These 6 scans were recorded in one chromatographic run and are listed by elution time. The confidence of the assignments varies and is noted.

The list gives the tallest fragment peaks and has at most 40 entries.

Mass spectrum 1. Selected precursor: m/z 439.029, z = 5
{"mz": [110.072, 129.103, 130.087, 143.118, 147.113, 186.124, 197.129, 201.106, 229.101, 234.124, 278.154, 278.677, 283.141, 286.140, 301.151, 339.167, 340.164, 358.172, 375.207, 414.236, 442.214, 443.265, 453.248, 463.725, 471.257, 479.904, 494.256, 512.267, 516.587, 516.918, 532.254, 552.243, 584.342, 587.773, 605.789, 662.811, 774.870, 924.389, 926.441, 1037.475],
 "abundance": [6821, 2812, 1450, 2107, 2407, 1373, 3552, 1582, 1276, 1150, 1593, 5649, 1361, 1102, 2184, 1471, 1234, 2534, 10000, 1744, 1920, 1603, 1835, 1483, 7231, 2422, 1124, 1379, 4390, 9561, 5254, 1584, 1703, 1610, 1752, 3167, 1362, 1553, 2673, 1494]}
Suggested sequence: [+42.0106]-GKDIGLQINFHGDELHPMK (prob. 90%)
Precursor neutral mass: 2190.109 Da
Labelled peaks: 110.072 -> immonium H, 129.103 -> y1-H2O, 130.087 -> y1-NH3, 147.113 -> y1, 201.106 -> internal PM-CO, 229.101 -> internal PM, 278.154 -> y2, 286.140 -> internal DIG, 375.207 -> y3, 414.236 -> internal KDIG, 442.214 -> y11³⁺, 463.725 -> y8²⁺, 494.256 -> y4-H2O, 512.267 -> y4, 532.254 -> y9²⁺, 605.789 -> y10²⁺, 662.811 -> y11²⁺, 774.870 -> b14-H2O²⁺, 926.441 -> y8

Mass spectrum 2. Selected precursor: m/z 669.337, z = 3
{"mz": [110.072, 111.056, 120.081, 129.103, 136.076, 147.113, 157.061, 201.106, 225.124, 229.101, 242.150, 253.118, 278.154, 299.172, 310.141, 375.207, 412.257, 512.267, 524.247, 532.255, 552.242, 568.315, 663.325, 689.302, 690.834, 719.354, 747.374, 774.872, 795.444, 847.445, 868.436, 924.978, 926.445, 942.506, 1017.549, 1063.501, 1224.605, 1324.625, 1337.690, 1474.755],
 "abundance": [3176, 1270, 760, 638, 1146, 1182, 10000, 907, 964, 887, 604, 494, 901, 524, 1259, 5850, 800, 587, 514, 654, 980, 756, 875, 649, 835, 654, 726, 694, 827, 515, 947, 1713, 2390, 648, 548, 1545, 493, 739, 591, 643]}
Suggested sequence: [+42.0106]-DIGLQINFHGDELHPMK (prob. 90%)
Precursor neutral mass: 2004.989 Da
Labelled peaks: 110.072 -> immonium H, 120.081 -> immonium F, 129.103 -> y1-H2O, 147.113 -> y1, 201.106 -> internal PM-CO, 229.101 -> internal PM, 242.150 -> internal LQ, 253.118 -> b2-H2O, 278.154 -> y2, 299.172 -> internal GLQ, 310.141 -> b3-H2O, 375.207 -> y3, 412.257 -> internal IGLQ, 512.267 -> y4, 532.255 -> y9²⁺, 663.325 -> prec-H2O³⁺, 719.354 -> y12²⁺, 774.872 -> y13-NH3²⁺, 868.436 -> y15²⁺, 924.978 -> y16²⁺, 926.445 -> y8, 1063.501 -> y9, 1324.625 -> y11

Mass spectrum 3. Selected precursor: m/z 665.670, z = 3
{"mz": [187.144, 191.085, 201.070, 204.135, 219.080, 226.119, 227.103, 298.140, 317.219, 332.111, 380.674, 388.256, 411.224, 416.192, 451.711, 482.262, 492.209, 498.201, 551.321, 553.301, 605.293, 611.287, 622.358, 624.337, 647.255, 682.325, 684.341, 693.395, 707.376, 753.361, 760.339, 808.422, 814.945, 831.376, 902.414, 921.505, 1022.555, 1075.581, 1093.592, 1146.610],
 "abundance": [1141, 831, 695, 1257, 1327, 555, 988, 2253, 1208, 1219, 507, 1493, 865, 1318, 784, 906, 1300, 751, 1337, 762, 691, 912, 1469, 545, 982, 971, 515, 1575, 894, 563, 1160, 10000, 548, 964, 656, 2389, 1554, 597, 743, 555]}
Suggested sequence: MSMPEALAAATIN[+0.9840]AAYALGK (prob. 99%)
Precursor neutral mass: 1993.988 Da
Labelled peaks: 191.085 -> a2, 201.070 -> b2-H2O, 204.135 -> y2, 219.080 -> b2, 227.103 -> internal PE, 298.140 -> internal PEA, 317.219 -> y3, 332.111 -> b3-H2O, 388.256 -> y4, 411.224 -> internal PEAL, 482.262 -> internal PEALA, 551.321 -> y5, 553.301 -> internal PEALAA, 622.358 -> y6, 647.255 -> b6, 693.395 -> y7, 760.339 -> b7, 808.422 -> y8, 831.376 -> b8, 902.414 -> b9, 921.505 -> y9, 1022.555 -> y10, 1075.581 -> y11-H2O, 1093.592 -> y11, 1146.610 -> y12-H2O

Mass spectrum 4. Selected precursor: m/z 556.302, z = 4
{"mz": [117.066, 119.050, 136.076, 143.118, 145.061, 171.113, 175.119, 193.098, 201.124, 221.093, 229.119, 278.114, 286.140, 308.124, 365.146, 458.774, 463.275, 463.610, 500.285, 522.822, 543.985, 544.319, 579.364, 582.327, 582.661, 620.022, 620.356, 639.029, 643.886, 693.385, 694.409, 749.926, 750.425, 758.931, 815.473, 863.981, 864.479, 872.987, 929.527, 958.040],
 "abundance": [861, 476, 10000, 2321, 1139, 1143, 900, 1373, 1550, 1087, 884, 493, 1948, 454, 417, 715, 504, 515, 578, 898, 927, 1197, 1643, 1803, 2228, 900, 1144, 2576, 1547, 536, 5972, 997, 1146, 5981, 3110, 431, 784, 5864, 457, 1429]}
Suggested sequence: SGYGLDLETELKMLRVIER (prob. 99%)
Precursor neutral mass: 2221.179 Da
Labelled peaks: 117.066 -> a2, 136.076 -> immonium Y, 143.118 -> internal GL-CO, 145.061 -> b2, 171.113 -> internal GL, 175.119 -> y1, 193.098 -> internal GY-CO, 201.124 -> internal LD-CO, 221.093 -> internal GY, 229.119 -> internal LD, 278.114 -> internal GYG, 286.140 -> internal GLD, 308.124 -> b3, 365.146 -> b4, 458.774 -> y7²⁺, 463.275 -> y11³⁺, 463.610 -> y11³⁺+i, 522.822 -> y8²⁺, 543.985 -> y13³⁺, 544.319 -> y13³⁺+i, 579.364 -> y9²⁺, 582.327 -> y14³⁺, 582.661 -> y14³⁺+i, 620.022 -> y15³⁺, 620.356 -> y15³⁺+i, 639.029 -> y16³⁺, 643.886 -> y10²⁺, 693.385 -> y17³⁺, 694.409 -> y11²⁺, 749.926 -> y12-H2O²⁺, 750.425 -> y12-NH3²⁺, 758.931 -> y12²⁺, 815.473 -> y13²⁺, 863.981 -> y14-H2O²⁺, 864.479 -> y14-NH3²⁺, 872.987 -> y14²⁺, 929.527 -> y15²⁺, 958.040 -> y16²⁺

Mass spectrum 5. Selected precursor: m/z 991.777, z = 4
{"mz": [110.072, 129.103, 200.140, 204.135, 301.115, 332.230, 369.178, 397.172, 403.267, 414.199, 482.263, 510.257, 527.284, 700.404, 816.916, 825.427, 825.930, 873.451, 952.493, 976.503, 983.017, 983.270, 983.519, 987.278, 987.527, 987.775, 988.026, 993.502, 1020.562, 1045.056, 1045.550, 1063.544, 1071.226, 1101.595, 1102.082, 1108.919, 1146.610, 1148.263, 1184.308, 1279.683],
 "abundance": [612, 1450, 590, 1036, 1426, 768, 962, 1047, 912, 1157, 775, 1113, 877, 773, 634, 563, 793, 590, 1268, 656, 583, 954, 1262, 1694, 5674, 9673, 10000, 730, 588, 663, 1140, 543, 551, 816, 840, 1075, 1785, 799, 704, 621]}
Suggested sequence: QGDLIIINSSRWEHLIYQFGGHHELIEYVIAKGK (prob. 90%)
Precursor neutral mass: 3963.079 Da
Labelled peaks: 110.072 -> immonium H, 129.103 -> y1-H2O, 200.140 -> internal AK, 204.135 -> y2, 301.115 -> b3, 332.230 -> y3, 397.172 -> b4-NH3, 403.267 -> y4, 414.199 -> b4, 510.257 -> b5-NH3, 527.284 -> b5, 700.404 -> y12²⁺, 816.916 -> b14-NH3²⁺, 825.427 -> b14²⁺, 825.930 -> b14²⁺+i, 873.451 -> b15-NH3²⁺, 987.278 -> prec-H2O⁴⁺, 987.527 -> prec-NH3⁴⁺, 987.775 -> prec-NH3⁴⁺+i, 988.026 -> prec-NH3⁴⁺+2i, 1045.056 -> y18²⁺, 1045.550 -> y18²⁺+i, 1071.226 -> y27³⁺, 1101.595 -> y19²⁺, 1108.919 -> y28³⁺, 1146.610 -> y29³⁺, 1184.308 -> y30³⁺

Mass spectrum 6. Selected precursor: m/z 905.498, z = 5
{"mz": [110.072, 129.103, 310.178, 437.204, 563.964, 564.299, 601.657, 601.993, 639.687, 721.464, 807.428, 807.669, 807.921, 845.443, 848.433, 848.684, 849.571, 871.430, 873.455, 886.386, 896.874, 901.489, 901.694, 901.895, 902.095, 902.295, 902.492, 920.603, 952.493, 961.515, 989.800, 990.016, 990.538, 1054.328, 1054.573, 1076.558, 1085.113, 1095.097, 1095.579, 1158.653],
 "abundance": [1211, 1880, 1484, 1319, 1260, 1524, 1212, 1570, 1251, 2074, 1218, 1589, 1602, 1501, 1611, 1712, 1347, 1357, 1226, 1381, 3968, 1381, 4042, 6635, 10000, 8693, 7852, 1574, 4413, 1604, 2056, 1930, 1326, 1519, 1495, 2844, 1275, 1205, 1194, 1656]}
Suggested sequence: [+42.0106]-QGDLIIINSSRWEHLIYQFGGHHELIEYVIAKGKLIYK (prob. 60%)
Precursor neutral mass: 4522.454 Da
Labelled peaks: 110.072 -> immonium H, 129.103 -> y1-H2O, 310.178 -> y2, 721.464 -> y6, 849.571 -> y7, 901.895 -> prec-H2O⁵⁺, 902.095 -> prec-NH3⁵⁺, 902.295 -> prec-NH3⁵⁺+i, 902.492 -> prec-NH3⁵⁺+2i, 920.603 -> y8, 990.538 -> y25³⁺, 1095.579 -> y27³⁺

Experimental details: Species sampled: Homo sapiens. Protease: trypsin. Spectra were acquired by HCD fragmentation.